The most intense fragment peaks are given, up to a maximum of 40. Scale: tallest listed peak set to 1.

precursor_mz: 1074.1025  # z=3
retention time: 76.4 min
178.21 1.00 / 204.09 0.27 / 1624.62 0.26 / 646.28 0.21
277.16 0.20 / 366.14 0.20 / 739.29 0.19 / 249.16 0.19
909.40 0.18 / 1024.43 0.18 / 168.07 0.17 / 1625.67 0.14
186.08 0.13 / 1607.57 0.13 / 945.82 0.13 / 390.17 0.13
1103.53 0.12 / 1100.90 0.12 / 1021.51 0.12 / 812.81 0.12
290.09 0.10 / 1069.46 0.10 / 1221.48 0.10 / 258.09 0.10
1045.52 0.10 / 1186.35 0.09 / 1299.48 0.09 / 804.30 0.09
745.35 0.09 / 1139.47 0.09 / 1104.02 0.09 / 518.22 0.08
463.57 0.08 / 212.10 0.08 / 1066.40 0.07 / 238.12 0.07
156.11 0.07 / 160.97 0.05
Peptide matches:
1) LYVPYEQGAPC(+57.02)ASC(+57.02)PNNC(+57.02)DDGLC(+57.02)TNGC(+57.02)K (0.90)
Mods: carbamidomethylation on C11, carbamidomethylation on C14, carbamidomethylation on C18, carbamidomethylation on C23 and carbamidomethylation on C27 | Elemental formula: C130H198N38O48S5 | Mass error: +1.0 ppm | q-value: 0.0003 | Neutral mass: 3219.286 Da | Order taken from the database: L1-Y2, V3-A9, P10-C14, P15-N17, G21-L22, C23-K28
Assigned peaks:
178.21 1.00 [unassigned] / 204.09 0.27 [unassigned] / 1624.62 0.26 [y14] / 646.28 0.21 [int. PYEQGA]
277.16 0.20 [b2] / 366.14 0.20 [unassigned] / 739.29 0.19 [y6] / 249.16 0.19 [a2]
909.40 0.18 [y8] / 1024.43 0.18 [y9] / 168.07 0.17 [unassigned] / 1625.67 0.14 [unassigned]
186.08 0.13 [unassigned] / 1607.57 0.13 [y14-NH3] / 945.82 0.13 [unassigned] / 390.17 0.13 [int. PYE]
1103.53 0.12 [unassigned] / 1100.90 0.12 [unassigned] / 1021.51 0.12 [b9] / 812.81 0.12 [y14++]
290.09 0.10 [unassigned] / 1069.46 0.10 [unassigned] / 1221.48 0.10 [unassigned] / 258.09 0.10 [unassigned]
1045.52 0.10 [unassigned] / 1186.35 0.09 [unassigned] / 1299.48 0.09 [y11] / 804.30 0.09 [y14-NH3++]
745.35 0.09 [unassigned] / 1139.47 0.09 [y10] / 1104.02 0.09 [unassigned] / 518.22 0.08 [unassigned]
463.57 0.08 [unassigned] / 212.10 0.08 [unassigned] / 1066.40 0.07 [unassigned] / 238.12 0.07 [unassigned]
156.11 0.07 [unassigned] / 160.97 0.05 [unassigned]

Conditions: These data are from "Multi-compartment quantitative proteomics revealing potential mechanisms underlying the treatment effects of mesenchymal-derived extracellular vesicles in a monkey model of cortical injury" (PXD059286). The sample was prepared from Macaca mulatta. Aged female rhesus monkeys received a cortical injury to the hand area of primary motor cortex and were given intravenous vehicle (PBS) or mesenchymal stromal cell-derived extracellular vesicles; brain tissue, CSF and plasma proteomes were profiled over time. These runs are depleted plasma collected 14 days after injury, before the second infusion, from six monkeys. Sample details: material: depleted plasma; health: cortical injury of primary motor cortex; time: 14 days after injury (before second infusion). Digestion was done with trypsin. Run on Orbitrap Fusion Lumos, fragmented with HCD.